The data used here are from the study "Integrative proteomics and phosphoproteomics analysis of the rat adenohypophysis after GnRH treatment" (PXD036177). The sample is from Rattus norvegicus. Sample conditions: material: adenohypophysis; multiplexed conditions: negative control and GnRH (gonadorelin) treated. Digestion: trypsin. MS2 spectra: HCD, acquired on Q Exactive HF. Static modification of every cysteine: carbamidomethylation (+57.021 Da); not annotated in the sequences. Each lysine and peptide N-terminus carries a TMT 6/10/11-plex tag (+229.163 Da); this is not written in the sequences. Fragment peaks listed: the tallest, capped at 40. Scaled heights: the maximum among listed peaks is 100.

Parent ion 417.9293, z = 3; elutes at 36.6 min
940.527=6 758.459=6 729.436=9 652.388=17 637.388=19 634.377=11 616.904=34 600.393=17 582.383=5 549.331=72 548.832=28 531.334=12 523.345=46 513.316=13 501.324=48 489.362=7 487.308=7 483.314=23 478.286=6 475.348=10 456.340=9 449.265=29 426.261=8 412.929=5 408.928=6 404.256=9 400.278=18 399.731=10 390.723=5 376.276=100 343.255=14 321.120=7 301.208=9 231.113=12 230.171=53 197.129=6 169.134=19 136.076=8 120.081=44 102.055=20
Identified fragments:
* 102.055 = E immonium
* 120.081 = F immonium
* 230.171 = cleaved tag
* 301.208 = b1
* 376.276 = y1
* 400.278 = b2
* 483.314 = b3-H2O
* 501.324 = b3
* 523.345 = y2
* 582.383 = b4-H2O
* 600.393 = b4
* 634.377 = y3-H2O
* 652.388 = y3
* 729.436 = b5
Proposed peptide: AVTVEFK - 99%
PTMs: only the fixed ones
Error: +1.6 ppm
Explained intensity: 53%
Backbone bonds with an ion: 6 of 6
Residues whose order the peaks leave open: none